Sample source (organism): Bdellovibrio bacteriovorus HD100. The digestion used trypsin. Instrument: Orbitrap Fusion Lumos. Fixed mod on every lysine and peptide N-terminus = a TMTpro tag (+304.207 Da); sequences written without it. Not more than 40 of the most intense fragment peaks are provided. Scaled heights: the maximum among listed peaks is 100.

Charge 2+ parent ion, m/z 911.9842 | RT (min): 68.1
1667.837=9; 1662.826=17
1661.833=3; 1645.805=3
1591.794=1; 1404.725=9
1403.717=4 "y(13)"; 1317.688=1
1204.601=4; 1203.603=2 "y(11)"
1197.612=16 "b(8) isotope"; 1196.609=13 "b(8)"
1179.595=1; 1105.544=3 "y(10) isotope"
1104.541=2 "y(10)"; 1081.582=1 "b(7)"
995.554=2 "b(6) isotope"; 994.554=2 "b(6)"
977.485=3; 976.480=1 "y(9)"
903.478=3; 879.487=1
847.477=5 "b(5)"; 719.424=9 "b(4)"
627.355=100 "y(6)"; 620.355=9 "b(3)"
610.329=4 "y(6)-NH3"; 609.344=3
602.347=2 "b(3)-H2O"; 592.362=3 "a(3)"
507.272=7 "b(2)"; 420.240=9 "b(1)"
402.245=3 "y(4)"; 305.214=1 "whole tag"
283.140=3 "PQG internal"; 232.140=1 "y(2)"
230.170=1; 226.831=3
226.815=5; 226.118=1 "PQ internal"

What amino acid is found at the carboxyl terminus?
Arginine [R].

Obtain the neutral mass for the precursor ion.
1821.954 Da, the result of (m/z minus 1.00728) times 2.

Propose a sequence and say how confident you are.
DSIVQFSDPQGLGR
Assignment confidence: 0.99
Next best: none